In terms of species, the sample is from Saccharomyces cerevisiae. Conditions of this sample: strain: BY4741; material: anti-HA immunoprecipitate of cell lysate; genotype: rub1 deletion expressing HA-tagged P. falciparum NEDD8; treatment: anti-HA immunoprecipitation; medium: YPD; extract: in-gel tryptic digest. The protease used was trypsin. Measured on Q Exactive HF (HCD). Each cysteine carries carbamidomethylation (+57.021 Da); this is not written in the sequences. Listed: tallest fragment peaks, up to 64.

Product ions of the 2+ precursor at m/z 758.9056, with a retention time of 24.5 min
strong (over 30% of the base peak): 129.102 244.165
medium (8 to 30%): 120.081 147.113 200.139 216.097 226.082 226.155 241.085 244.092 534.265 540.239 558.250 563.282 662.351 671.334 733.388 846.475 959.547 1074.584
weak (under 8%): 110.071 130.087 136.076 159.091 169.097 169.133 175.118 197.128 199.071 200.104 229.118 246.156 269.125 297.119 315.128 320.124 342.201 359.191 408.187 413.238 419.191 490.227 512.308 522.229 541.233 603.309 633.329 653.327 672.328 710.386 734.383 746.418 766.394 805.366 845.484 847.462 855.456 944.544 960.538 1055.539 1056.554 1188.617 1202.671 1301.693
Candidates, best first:
* ENAKDIIAVGFDPK (prob. 99%)
Modified residues: none | Elemental formula: C68H109N17O22
Assigned peaks:
147.113 y1
244.165 y2
359.191 y3
563.282 y5
662.351 y6
733.388 y7
846.475 y8
959.547 y9
1074.584 y10
1202.671 y11
244.092 b2
315.128 b3
558.250 b5
671.334 b6
855.456 b8
129.102 y1-H2O
130.087 y1-NH3
226.155 y2-H2O
226.082 b2-H2O
297.119 b3-H2O
540.239 b5-H2O
541.233 b5-NH3
653.327 b6-H2O
216.097 a2
200.139 int AK
229.118 int DI
320.124 int GFD
342.201 int DII
413.238 int DIIA
419.191 int VGFD
120.081 immonium F